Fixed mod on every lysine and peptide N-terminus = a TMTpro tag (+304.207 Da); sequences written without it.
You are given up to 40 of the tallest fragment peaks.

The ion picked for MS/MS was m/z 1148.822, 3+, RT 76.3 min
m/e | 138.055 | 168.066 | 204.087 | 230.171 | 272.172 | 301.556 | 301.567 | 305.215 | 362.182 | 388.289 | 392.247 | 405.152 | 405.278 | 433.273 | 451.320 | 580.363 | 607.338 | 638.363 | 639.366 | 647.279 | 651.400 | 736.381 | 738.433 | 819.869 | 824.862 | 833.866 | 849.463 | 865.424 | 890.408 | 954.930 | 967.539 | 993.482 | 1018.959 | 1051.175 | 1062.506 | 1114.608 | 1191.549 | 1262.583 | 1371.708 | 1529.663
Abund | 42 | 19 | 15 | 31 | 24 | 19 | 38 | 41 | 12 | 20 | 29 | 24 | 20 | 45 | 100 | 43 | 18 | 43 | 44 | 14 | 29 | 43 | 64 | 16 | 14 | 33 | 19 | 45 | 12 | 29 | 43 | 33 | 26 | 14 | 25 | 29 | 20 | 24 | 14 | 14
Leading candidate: SQSEEQS(ph)EAS(ph)S(ph)EHLEQFTQSAEK - almost certain, 98%
Formula: C121[13C]14H215N32[15N]4O62P3
Intensity explained: 52%
Cleavages seen: 12 of 22
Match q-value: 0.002
Protein: Soluble lamin-associated protein of 75 kDa (Fam169a, Q5XG69)
Residues: 604-626
Organism: Mus musculus
Measured neutral mass: 3443.444 Da
Marked peaks: 305.215 = tag ion, 392.247 = b1, 451.320 = y1, 580.363 = y2, 607.338 = b3, 651.400 = y3, 736.381 = b4, 738.433 = y4, 849.463 = y5-17, 865.424 = b5, 967.539 = y6, 993.482 = b6, 1062.506 = b7-98, 1114.608 = y7, 1191.549 = b8-98, 1262.583 = b9-98, 1371.708 = y9

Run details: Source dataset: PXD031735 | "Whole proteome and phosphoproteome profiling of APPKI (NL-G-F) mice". The sample was sourced from Mus musculus. The digesting enzyme was trypsin. The fragmentation method was HCD, and the measurements were made on Q Exactive HF.